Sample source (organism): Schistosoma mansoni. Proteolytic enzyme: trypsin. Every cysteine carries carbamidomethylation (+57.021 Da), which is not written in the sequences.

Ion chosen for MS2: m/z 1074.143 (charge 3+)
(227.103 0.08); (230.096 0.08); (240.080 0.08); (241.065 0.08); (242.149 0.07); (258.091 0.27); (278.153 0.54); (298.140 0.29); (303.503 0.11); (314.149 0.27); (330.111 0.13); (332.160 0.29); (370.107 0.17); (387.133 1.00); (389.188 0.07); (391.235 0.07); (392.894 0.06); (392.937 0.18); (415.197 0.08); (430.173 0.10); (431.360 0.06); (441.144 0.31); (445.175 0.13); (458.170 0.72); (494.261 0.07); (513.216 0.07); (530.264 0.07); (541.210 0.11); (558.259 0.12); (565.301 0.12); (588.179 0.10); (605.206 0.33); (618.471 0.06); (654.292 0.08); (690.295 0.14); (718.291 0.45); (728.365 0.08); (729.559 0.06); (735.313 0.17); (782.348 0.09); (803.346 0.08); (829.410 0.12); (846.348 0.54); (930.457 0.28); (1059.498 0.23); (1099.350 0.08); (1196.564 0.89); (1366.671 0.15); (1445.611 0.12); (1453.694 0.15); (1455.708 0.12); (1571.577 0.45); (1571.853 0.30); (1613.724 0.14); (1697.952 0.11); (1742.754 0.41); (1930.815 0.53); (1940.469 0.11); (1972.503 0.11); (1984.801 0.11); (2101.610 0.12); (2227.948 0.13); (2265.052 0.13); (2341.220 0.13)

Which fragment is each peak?
y2: 278.15
y3: 391.24
y5: 565.30
y6: 728.37
y7: 829.41
y8: 930.46
y9: 1059.50
y9++: 530.26
y10: 1196.56
y12: 1366.67
y13: 1453.69
y14: 1613.72
y15: 1742.75
y17: 1930.82
b2: 258.09
b3: 387.13
b4: 458.17
b5: 605.21
b6: 718.29
b7: 846.35
b2-H2O: 240.08
b5-CH4SO: 541.21
b6-CH4SO: 654.29
b7-CH4SO: 782.35
a2: 230.10
a4: 430.17
a6: 690.30
int PE: 227.10
int LQ: 242.15
int PEA: 298.14
int PSF-H2O: 314.15
int PSF: 332.16
int M[Oxidation]LQ: 389.19
int PEAM[Oxidation]: 445.18
int PEAM[Oxidation]L: 558.26

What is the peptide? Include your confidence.
1. CPEAM[Oxidation]LQPSFLGMECSGIHETTYSSIMK (99%)

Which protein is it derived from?
Actin (A0A3Q0KUT3), residues 258 to 285.

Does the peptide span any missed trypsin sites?
There are none.

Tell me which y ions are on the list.
y2, y3, y5, y6, y7, y8, y9, y10, y12, y13, y14, y15 and y17.

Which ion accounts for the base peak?
The peak at m/z 387.133 is the ion b3, which here means the first 3 residues (CPE), charge 1+.